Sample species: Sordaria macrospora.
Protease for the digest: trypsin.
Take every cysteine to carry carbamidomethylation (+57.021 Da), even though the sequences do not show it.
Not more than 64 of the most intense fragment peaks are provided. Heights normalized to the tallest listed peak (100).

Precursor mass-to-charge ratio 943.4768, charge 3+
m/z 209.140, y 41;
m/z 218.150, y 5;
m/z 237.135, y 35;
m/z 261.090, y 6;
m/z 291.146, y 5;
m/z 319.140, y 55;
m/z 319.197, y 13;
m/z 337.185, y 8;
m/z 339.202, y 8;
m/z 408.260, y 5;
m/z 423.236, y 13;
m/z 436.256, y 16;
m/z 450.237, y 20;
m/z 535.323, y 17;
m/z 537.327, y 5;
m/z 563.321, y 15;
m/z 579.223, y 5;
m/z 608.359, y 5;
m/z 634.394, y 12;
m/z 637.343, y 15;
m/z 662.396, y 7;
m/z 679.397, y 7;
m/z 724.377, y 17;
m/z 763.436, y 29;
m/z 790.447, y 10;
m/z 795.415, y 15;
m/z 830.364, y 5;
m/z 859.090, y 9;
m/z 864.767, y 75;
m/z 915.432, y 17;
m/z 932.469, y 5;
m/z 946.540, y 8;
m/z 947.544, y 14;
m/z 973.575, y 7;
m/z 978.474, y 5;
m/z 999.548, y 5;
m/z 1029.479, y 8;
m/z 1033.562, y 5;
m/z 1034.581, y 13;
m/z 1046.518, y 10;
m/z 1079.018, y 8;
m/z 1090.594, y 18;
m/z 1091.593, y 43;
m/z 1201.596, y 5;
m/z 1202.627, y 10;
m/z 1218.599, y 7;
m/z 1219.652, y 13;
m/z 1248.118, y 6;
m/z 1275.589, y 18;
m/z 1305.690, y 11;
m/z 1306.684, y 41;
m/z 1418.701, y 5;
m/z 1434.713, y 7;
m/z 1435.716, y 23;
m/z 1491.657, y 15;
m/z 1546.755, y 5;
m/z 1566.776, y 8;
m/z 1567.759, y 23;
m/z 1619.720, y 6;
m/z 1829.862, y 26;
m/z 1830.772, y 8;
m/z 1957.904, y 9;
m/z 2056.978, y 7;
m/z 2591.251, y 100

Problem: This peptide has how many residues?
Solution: It contains 27 residues.

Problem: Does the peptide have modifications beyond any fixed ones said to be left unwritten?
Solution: No modifications to list.

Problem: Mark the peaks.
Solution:
a2: 209.140
b2: 237.135
int PPAA: 337.185
int PIQ: 339.202
int PPAAV: 436.256
int PPAAVV: 535.323
y5: 637.343
y6: 724.377
y7: 795.415
y25(3+): 864.767
y17(2+): 915.432
y8: 932.469
y19(2+): 1029.479
y9: 1046.518
y20(2+): 1079.018
y24(2+): 1248.118
y12: 1275.589
y14: 1491.657
y15: 1619.720
y17: 1829.862

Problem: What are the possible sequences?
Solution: HVPPAAVVVEPIQSEGGDNHASPAFFR
ID confidence: 98%